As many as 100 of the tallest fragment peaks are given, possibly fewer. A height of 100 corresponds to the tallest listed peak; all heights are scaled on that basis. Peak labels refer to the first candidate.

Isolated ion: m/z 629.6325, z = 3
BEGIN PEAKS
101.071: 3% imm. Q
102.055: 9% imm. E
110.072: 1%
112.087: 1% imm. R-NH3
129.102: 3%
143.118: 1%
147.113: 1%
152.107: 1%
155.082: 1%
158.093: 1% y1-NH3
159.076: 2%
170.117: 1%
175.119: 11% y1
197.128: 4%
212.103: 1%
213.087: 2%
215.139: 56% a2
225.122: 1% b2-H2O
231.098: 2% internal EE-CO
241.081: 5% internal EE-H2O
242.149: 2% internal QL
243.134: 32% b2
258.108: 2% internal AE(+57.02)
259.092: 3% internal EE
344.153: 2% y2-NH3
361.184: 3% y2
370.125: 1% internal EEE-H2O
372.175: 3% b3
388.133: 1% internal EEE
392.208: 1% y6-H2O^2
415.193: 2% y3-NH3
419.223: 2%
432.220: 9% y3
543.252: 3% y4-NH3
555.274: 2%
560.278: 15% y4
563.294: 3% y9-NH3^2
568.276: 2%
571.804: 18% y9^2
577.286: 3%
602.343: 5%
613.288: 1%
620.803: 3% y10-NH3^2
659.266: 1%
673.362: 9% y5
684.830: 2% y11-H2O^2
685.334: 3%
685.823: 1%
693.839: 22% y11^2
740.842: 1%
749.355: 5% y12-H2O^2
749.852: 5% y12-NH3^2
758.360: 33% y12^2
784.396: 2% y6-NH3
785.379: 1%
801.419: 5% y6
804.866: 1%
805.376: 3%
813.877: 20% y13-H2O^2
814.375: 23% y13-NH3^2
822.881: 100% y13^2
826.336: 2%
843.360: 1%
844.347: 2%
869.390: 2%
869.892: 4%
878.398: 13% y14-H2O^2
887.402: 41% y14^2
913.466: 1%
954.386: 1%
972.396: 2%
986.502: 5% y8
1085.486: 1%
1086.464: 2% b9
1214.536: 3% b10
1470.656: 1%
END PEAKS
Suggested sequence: LEEEEDRGQQLQAE(+57.02)R (prob. 90%)
Modified residues: carbamidomethylation on E14 | Elemental formula: C75H123N25O32 | Mass error: -0.5 ppm | Backbone bonds with an ion: 12 of 14 | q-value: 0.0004 | From protein: Myosin-11 (Myh11, Q69ZX3) | Species: Mus musculus | Neutral mass: 1885.876 Da

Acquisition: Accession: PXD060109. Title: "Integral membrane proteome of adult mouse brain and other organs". The sample was taken from Mus musculus. The sample: genotype: wild type; material: bladder; extract: integral membrane fraction (carbonate-extracted); time: adult. Enzyme used for proteolysis: trypsin.